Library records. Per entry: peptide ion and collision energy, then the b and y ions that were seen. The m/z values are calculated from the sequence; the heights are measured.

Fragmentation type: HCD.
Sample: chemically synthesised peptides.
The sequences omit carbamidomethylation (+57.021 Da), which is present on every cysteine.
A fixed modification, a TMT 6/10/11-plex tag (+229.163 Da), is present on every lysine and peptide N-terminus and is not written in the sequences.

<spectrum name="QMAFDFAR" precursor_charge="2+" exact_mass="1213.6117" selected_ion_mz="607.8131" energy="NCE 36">
<moz>175.119 246.156 358.229 393.224 489.269 508.251 560.306 655.320 707.375 726.357 822.402 857.397 969.470</moz>
<intensity>72 6 35 95 25 6 33 5 12 12 100 17 19</intensity>
<label>"y1" "y2" "b1" "y3" "b2" "y4" "b3" "y5" "b4" "y6" "b5" "y7" "b6"</label>
</spectrum>

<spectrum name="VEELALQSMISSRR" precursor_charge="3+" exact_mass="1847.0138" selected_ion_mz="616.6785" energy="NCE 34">
<moz>175.119 587.324 618.368 631.356 700.408 760.398 771.445 837.458 884.529</moz>
<intensity>80 40 20 20 40 20 100 40 20</intensity>
<label>"y1" "b3" "y5" "y11^2" "b4" "y13^2" "b5" "b13^2" "b6"</label>
</spectrum>

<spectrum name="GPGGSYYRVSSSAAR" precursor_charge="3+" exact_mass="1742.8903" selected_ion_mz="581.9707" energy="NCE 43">
<moz>175.119 246.156 287.192 317.193 404.225 417.233 441.266 491.257 498.287 498.765 534.277 578.289 580.296 583.811 585.319 623.812 627.327 652.323 670.843 677.358 680.834 714.359 729.360 748.383 749.878 785.397 911.446</moz>
<intensity>100 6 28 7 10 3 7 17 20 3 13 51 5 2 52 2 4 3 6 39 6 22 15 33 17 15 6</intensity>
<label>"y1" "y2" "b1" "y3" "y4" "y8^2" "b3" "y5" "b4" "y9^2" "b8^2" "y6" "y10^2" "b9^2" "b5" "y11^2" "b10^2" "y12^2" "b11^2" "y7" "y13^2" "b12^2" "y14^2" "b6" "b13^2" "b14^2" "b7"</label>
</spectrum>

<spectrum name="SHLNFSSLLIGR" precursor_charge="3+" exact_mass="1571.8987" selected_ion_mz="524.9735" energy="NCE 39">
<moz>175.119 227.634 232.140 284.176 317.202 341.198 345.224 414.732 454.261 458.248 458.309 501.764 567.345 571.393 658.425 681.388 745.457 828.457 892.525 1006.568</moz>
<intensity>12 17 9 14 14 75 17 11 100 3 27 1 17 14 33 10 34 1 18 8</intensity>
<label>"y1" "b2^2" "y2" "b3^2" "b1" "b4^2" "y3" "b5^2" "b2" "b6^2" "y4" "b7^2" "b3" "y5" "y6" "b4" "y7" "b5" "y8" "y9"</label>
</spectrum>

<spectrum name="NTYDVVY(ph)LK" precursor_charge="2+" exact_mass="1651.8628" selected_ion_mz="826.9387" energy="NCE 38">
<moz>344.213 376.276 445.261 489.360 608.324 723.351 732.389 822.419 831.458 921.488 930.526 1045.553 1164.518 1208.617 1277.602 1309.664</moz>
<intensity>42 59 31 26 16 100 29 41 20 31 26 12 13 7 5 5</intensity>
<label>"b1" "y1" "b2" "y2" "b3" "b4" "y3" "b5" "y4" "b6" "y5" "y6" "b7" "y7" "b8" "y8"</label>
</spectrum>

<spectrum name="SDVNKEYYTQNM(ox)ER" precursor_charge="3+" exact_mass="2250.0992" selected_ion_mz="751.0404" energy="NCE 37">
<moz>175.119 304.162 317.202 432.229 501.803 531.298 565.240 566.324 645.341 647.856 729.387 779.911 794.346 843.941 860.912 900.962 910.446 967.959 974.480 1039.001 1120.473 1131.641 1294.704 1558.815</moz>
<intensity>67 19 17 91 27 19 3 83 19 80 100 33 5 36 5 34 11 3 12 8 6 3 3 2</intensity>
<label>"y1" "y2" "b1" "b2" "b5^2" "b3" "y4" "b6^2" "b4" "b7^2" "b8^2" "b9^2" "y6" "b10^2" "y11^2" "b11^2" "y12^2" "y13^2" "b12^2" "b13^2" "y8" "b6" "b7" "b9"</label>
</spectrum>

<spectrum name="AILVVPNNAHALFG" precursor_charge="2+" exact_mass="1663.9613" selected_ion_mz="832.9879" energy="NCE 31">
<moz>223.108 301.207 414.291 527.375 544.288 615.325 626.444 629.877 665.396 721.938 725.512 795.472 936.608 940.464 1039.532 1050.651 1121.688</moz>
<intensity>5 15 18 23 12 2 46 100 100 42 91 8 3 6 1 4 21</intensity>
<label>"y2" "b1" "b2" "b3" "y5" "y6" "b4" "b10^2" "b11^2" "b12^2" "b5" "b13^2" "b7" "y9" "y10" "b8" "b9"</label>
</spectrum>

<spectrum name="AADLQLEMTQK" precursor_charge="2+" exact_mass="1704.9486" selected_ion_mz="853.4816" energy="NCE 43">
<moz>301.207 372.244 376.276 487.271 504.334 600.355 605.382 728.414 736.422 841.498 865.465 970.541 978.549</moz>
<intensity>37 19 25 100 10 19 8 25 6 6 3 7 2</intensity>
<label>"b1" "b2" "y1" "b3" "y2" "b4" "y3" "b5" "y4" "b6" "y5" "b7" "y6"</label>
</spectrum>